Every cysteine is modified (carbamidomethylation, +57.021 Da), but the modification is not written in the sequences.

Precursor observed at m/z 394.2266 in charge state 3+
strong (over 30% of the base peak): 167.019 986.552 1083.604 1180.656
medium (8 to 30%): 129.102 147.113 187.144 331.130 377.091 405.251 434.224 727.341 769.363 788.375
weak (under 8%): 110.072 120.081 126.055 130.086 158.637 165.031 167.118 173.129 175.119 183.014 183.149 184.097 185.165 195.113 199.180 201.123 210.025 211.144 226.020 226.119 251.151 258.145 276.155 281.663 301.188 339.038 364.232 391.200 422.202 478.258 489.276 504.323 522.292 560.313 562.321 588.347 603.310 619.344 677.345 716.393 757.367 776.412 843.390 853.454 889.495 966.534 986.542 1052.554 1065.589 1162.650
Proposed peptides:
1. PPPLVDKSAEK 0.90
Modified residues: none | Molecular formula: C53H89N13O17 | Theoretical neutral mass: 1179.6499 Da | Intensity explained: 59% | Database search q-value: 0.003 | Residues the ladder does not order: S8-A9
Ions assigned: 129.10: y1-H2O+, 130.09: y1-NH3+, 147.11: y1+, 167.12: a2+, 183.15: internal PL-CO, 195.11: b2+, 211.14: internal PL, 258.15: y2-H2O+, 276.16: y2+, 281.66: y5++, 405.25: b4+, 434.22: y4+, 504.32: b5+, 522.29: internal PPLVD, 562.32: y5+, 619.34: b6+, 677.35: y6+, 776.41: y7+, 889.50: y8+, 986.55: y9+, 1065.59: y10-H2O+, 1083.60: y10+, 1180.66: parent+

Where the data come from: This one is from Homo sapiens. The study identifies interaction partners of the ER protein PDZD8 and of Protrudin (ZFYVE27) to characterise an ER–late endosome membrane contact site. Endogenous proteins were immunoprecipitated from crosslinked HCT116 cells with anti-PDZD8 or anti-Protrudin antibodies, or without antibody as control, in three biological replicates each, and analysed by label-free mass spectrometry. Sample conditions: strain: HCT116; material: cells; treatment: DSP crosslinking; extract: immunoprecipitation, on-bead tryptic digest. The peptides result from digestion with trypsin. The data come from Q Exactive Plus. Fragments with a clear isotope pattern were recalculated as singly charged ions.